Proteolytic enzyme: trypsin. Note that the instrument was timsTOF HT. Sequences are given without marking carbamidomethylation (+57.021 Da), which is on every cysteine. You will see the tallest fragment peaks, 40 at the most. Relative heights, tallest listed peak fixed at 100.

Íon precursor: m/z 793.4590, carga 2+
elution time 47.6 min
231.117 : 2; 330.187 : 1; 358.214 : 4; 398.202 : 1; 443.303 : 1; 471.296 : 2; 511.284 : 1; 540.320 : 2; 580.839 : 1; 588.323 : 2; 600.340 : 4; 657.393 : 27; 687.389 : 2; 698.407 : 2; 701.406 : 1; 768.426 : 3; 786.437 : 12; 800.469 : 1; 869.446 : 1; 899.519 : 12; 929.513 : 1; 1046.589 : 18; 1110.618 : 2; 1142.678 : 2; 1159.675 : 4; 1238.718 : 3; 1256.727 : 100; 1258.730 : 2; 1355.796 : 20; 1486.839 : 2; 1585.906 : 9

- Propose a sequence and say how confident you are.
  VMVPLFIEPGDKIK
Chance of being right: 0.99

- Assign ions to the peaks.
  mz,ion
657.393,y6
786.437,y7 +E
899.519,y8 +I
1046.589,y9 +F
1159.675,y10 +L
1256.727,y11 +P
1355.796,y12 +V
1486.839,y13 +M
231.117,b2 +VM
330.187,b3 +V
540.320,b5 +PL
687.389,b6 +F
800.469,b7 +I
929.513,b8 +E
768.426,y7-H2O
1238.718,y11-H2O
1585.906,prec
358.214,internal PLF
398.202,internal PGDK
471.296,internal PLFI
511.284,internal PGDKI
600.340,internal PLFIE

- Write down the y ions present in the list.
  y6, y7, y8, y9, y10, y11, y12 and y13.

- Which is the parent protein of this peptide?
  Elongation factor P (efp, A0A3M7TFM6), residues 161 to 174.